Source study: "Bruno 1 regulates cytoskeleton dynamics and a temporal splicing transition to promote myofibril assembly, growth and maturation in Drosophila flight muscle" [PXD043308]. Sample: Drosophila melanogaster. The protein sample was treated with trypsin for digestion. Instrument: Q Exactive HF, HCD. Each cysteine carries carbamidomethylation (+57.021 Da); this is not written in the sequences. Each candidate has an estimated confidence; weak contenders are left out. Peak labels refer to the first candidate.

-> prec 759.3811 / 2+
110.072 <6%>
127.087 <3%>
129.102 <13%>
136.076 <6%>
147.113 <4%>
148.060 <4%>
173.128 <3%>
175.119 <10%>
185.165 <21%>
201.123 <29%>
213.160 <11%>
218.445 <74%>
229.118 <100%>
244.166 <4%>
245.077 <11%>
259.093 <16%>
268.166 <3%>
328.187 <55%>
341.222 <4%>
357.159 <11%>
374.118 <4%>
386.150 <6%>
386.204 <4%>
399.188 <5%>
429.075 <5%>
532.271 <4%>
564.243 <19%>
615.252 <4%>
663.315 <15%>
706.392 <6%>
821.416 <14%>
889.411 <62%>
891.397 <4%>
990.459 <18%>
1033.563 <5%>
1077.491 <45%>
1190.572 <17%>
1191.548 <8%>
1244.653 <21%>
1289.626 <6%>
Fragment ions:
  147.113 y_1+
  564.243 y_4+
  663.315 y_5+
  889.411 y_7+
  990.459 y_8+
  1077.491 y_9+
  1190.572 y_10+
  229.118 b_2+
  328.187 b_3+
  129.102 y_1-H2O+
  386.204 y_3-H2O+
  201.123 a_2+
  185.165 VI-CO internal
  213.160 VI internal
Peptide call: VEVISTPEVCEQK, probability 0.99
PTMs: only the fixed ones
Theoretical neutral mass: 1516.7443 Da
Share of listed intensity explained: 63%
Bonds covered: 8 of 12
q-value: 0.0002
Measured neutral mass: 1516.748 Da
Residues the ladder does not order: V1-E2, P7-E8, C10-Q12